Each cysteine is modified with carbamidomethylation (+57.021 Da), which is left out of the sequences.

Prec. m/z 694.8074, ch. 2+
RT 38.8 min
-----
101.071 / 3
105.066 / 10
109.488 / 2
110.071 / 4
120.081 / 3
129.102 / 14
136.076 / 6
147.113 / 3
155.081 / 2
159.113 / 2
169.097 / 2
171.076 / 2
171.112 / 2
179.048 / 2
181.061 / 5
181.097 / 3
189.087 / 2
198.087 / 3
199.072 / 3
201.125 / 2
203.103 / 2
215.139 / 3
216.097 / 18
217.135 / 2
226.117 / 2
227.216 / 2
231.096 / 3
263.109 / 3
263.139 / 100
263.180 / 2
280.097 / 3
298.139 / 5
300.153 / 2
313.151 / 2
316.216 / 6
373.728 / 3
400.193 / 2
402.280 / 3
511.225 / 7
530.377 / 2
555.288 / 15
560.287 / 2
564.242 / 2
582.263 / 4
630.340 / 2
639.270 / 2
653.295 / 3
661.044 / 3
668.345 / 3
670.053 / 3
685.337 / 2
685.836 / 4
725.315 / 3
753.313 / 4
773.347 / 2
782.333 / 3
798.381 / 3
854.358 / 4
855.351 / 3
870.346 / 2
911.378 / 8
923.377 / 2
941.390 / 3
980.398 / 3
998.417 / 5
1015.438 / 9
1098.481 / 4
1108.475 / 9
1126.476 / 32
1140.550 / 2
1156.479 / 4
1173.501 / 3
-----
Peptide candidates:
1. SQEEAAHTSGQPF, 0.99
Modifications: none | Monoisotopic mass: 1387.6004 Da | Matched intensity: 55% | Species: Homo sapiens | Termini: one end was not made by the enzyme | Stretches of unproven order: S1-Q2, E3-A6, P12-F13
Annotation:
263.14,y2
1126.48,b11
216.10,b2
1108.48,b11-H2O
998.42,b10
753.31,b7
1098.48,a11
1156.48,y11-NH3
854.36,b8
110.07,imm. H
941.39,b9
1173.50,y11
199.07,b2-NH3
120.08,imm. F
725.32,a7
198.09,b2-H2O
101.07,imm. Q
980.40,b10-H2O
923.38,b9-H2O
773.35,y7
226.12,int QP
171.08,int TS-H2O
189.09,int TS

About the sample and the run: The sample derives from Homo sapiens. The sample: material: brain; extract: sarkosyl-insoluble fraction; method: label-free LC-MS/MS, Q Exactive Plus. Digest: trypsin. Which fragmentation method? HCD.